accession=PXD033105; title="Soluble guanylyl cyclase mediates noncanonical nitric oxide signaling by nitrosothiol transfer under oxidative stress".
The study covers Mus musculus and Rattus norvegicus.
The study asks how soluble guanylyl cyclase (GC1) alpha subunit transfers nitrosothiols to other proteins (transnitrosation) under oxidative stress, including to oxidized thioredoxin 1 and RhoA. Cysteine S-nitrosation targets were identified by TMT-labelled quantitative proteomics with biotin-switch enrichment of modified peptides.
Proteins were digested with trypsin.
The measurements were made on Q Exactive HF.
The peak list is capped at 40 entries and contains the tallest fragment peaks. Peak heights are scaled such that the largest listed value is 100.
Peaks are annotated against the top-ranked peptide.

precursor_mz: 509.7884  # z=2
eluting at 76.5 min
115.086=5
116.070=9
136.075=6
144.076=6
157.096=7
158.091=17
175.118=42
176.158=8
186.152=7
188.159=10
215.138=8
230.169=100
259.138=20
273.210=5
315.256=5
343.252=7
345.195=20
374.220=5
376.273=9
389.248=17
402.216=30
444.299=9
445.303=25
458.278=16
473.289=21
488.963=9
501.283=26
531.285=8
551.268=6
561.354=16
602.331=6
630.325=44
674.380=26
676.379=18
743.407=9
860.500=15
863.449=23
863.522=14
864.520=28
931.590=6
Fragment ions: 157.096 is int(GV), 158.091 is y(1)-NH3, 175.118 is y(1), 215.138 is int(LT), 230.169 is cleaved tag, 259.138 is y(2)-NH3, 345.195 is b(1), 374.220 is a(2), 389.248 is y(3), 402.216 is b(2), 473.289 is a(3), 501.283 is b(3), 602.331 is a(4), 630.325 is b(4), 674.380 is y(6), 743.407 is b(5)
Peptide call: [TMT6plex]-DGVELTR - 0.99
Molecular formula: C40[13C]4H76N11[15N]O15
Calculated mass: 1017.5658 Da
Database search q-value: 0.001
Measured neutral mass: 1017.562 Da
Stretches of unproven order: none